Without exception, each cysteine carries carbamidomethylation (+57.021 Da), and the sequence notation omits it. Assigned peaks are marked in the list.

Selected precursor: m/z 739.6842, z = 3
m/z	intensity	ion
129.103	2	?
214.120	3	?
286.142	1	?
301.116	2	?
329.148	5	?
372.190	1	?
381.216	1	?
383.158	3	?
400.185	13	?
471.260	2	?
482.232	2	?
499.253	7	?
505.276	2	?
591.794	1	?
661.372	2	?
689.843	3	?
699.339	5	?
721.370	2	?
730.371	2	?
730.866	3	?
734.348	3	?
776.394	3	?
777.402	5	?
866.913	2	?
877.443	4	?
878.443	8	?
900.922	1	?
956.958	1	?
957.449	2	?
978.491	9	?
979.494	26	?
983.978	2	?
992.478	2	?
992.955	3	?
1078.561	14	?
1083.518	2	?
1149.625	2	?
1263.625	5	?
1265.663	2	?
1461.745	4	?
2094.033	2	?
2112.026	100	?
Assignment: unknown
Measured neutral mass: 2216.031 Da

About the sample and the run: The sample comes from Diplonema papillatum. Conditions of this sample: strain: ATCC 50162; material: cells; medium: ocean salt medium with 1% horse serum and 0.04% yeast extract; time: late exponential phase. Digestion was done with trypsin. Tandem mass spectra were obtained on LTQ Orbitrap Elite. Multiply charged fragments may be listed at their singly charged m/z, since the data were charge-deconvoluted.